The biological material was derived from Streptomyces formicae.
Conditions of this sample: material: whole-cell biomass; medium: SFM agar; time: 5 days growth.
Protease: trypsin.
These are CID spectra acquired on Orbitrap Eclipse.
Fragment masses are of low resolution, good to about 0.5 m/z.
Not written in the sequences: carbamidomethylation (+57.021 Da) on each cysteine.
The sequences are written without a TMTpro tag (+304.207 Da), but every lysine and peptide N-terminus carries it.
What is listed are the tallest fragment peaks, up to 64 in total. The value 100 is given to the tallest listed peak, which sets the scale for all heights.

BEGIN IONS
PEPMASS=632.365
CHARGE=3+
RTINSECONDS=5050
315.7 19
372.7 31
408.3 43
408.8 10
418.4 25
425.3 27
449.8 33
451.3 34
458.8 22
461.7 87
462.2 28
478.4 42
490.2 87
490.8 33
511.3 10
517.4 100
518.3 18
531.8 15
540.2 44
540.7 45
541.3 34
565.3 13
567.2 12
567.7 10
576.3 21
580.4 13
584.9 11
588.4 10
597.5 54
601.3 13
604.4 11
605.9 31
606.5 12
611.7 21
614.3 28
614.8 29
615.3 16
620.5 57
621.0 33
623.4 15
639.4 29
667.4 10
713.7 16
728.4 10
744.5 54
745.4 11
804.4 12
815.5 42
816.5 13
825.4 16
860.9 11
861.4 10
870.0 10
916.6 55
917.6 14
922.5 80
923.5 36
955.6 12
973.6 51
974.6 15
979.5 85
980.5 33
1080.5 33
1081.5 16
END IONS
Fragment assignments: 425.3 = y3+, 540.2 = y4+, 639.4 = y5+, 825.4 = y6+, 922.5 = y7+, 461.7 = y7++, 979.5 = y8+, 490.2 = y8++, 1080.5 = y9+, 540.7 = y9++, 576.3 = y10++, 418.4 = b1+, 517.4 = b2+, 744.5 = b4+, 815.5 = b5+, 916.6 = b6+, 973.6 = b7+, 804.4 = b12++, 860.9 = b13++, 955.6 = b7-H2O+, 478.4 = b7-H2O++, 518.3 = b2+ isotope, 745.4 = b4+ isotope, 816.5 = b5+ isotope, 917.6 = b6+ isotope, 923.5 = y7+ isotope, 974.6 = b7+ isotope, 980.5 = y8+ isotope, 1081.5 = y9+ isotope
ID: LVLNATGPWVDHLR
Chance of being right: 0.99
Intensity explained: 60%; Backbone bonds with an ion: 12 of 13; Measured neutral mass: 1894.073 Da